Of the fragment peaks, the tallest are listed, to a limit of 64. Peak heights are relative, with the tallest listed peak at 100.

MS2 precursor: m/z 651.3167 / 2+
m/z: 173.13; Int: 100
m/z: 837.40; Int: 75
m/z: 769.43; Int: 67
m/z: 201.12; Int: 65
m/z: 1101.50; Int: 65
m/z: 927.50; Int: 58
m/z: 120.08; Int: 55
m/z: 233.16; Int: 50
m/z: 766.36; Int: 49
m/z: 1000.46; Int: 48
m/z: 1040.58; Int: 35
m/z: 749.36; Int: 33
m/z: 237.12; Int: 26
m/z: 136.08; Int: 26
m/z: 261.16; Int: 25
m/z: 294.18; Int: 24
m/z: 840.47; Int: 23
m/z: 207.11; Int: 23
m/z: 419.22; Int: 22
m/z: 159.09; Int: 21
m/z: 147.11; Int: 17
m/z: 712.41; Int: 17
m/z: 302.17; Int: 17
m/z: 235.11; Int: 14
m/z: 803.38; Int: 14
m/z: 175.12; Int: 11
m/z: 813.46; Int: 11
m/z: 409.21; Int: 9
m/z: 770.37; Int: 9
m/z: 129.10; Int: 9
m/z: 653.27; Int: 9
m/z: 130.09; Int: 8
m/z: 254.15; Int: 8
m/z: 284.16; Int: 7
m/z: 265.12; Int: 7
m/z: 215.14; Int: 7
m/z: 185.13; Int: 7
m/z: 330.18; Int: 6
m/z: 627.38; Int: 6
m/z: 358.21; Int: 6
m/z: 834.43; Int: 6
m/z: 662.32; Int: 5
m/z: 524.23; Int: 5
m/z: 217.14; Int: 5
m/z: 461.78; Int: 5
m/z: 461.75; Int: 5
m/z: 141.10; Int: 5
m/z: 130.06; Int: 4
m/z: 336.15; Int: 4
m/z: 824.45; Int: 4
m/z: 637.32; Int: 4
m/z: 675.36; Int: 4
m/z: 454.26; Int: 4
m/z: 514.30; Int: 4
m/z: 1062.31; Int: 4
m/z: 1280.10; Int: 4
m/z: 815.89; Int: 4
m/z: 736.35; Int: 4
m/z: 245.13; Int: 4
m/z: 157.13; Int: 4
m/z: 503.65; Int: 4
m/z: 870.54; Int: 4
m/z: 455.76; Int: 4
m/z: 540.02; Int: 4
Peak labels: 147.11 y1 +K; 294.18 y2 +F; 409.21 y3 +D; 524.23 y4 +D; 653.27 y5 +E; 766.36 y6 +L; 837.40 y7 +A; 1000.46 y8 +Y; 1101.50 y9 +T; 201.12 b2 +SL; 302.17 b3 +T; 129.10 y1-H2O; 130.09 y1-NH3; 284.16 b3-H2O; 173.13 a2; 157.13 int AL-CO; 185.13 int AL; 207.11 int YA-CO; 215.14 int LT; 235.11 int YA; 237.12 int TY-CO; 265.12 int TY; 336.15 int TYA; 120.08 imm. F; 136.08 imm. Y
Plausible peptides:
1. SLTYALEDDFK (99%)
Formula: C59H88N12O21; Monoisotopic mass: 1300.6187 Da; Error: +0.1 ppm; Explained intensity: 57%; Cleavages seen: 9 of 10

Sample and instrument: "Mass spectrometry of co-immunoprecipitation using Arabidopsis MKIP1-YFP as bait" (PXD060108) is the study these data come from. Origin (species): Arabidopsis thaliana. Sample conditions: strain: Col-0; extract: anti-YFP co-immunoprecipitate. The protease here was trypsin. Acquisition instrument: Q Exactive. These are deconvoluted peaks, so an ion of higher charge, the precursor included, can appear at its 1+ m/z.